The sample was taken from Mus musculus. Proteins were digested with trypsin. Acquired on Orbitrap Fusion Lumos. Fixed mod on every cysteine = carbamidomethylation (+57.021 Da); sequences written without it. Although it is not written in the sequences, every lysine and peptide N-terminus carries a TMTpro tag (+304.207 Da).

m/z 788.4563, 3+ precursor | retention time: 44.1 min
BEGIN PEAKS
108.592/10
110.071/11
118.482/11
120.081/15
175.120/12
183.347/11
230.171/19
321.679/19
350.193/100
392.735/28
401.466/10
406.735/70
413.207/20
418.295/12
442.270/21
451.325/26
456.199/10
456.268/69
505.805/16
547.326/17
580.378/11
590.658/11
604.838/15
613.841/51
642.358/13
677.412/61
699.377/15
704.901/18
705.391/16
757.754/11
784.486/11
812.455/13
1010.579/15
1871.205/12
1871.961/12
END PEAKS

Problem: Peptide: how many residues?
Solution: Residues: 16.

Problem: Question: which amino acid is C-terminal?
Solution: K, lysine.

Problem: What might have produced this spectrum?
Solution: EAHGIVVTDVTFLPEK
Match probability: 0.99

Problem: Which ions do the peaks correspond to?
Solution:
m/z 451.325: y1
m/z 677.412: y3
m/z 642.358: b3
m/z 321.679: b3^2
m/z 699.377: b4
m/z 350.193: b4^2
m/z 812.455: b5
m/z 406.735: b5^2
m/z 456.268: b6^2
m/z 1010.579: b7
m/z 505.805: b7^2
m/z 613.841: b9^2
m/z 547.326: b8-H2O^2
m/z 604.838: b9-H2O^2
m/z 704.901: b11-H2O^2
m/z 110.071: immonium H
m/z 120.081: immonium F

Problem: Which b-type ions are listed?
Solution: b3, b4, b5, b6, b7 and b9.

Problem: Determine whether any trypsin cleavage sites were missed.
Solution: Missed cleavages: none.